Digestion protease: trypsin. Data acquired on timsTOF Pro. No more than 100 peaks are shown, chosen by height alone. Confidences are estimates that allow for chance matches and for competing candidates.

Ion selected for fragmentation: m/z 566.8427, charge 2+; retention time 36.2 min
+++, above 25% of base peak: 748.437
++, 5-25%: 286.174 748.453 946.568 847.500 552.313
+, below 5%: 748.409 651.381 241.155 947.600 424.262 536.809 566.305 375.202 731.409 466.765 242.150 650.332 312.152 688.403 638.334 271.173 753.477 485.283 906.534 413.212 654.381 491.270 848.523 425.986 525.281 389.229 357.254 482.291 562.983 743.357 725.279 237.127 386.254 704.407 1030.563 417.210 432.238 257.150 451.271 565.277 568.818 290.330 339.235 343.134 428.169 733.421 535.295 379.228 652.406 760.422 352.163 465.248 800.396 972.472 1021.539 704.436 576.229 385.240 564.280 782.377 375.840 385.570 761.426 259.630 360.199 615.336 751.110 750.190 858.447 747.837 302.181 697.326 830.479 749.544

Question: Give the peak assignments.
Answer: y3 +YIR at 451.271, y4 +T at 552.313, y5 +V at 651.381, y6 +P at 748.437, y7 +V at 847.500, y7++ at 424.262, y8 +V at 946.568, b3 +SVV at 286.174, b4 +V at 385.240, b5 +P at 482.291, y2-NH3 at 271.173, y4-NH3 at 535.295, y6-NH3 at 731.409, y7-NH3 at 830.479

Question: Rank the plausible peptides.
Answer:
  SVVVPVTYIR 99%

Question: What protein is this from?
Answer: C-type lysozyme inhibitor domain-containing protein (BruAb1_0102, Q57FR6), residues 152 to 161.

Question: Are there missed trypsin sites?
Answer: No, none.

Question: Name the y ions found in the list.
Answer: y3, y4, y5, y6, y7 and y8.

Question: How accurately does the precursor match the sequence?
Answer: By calculation the m/z is 566.8399, which means an error of +5.0 ppm.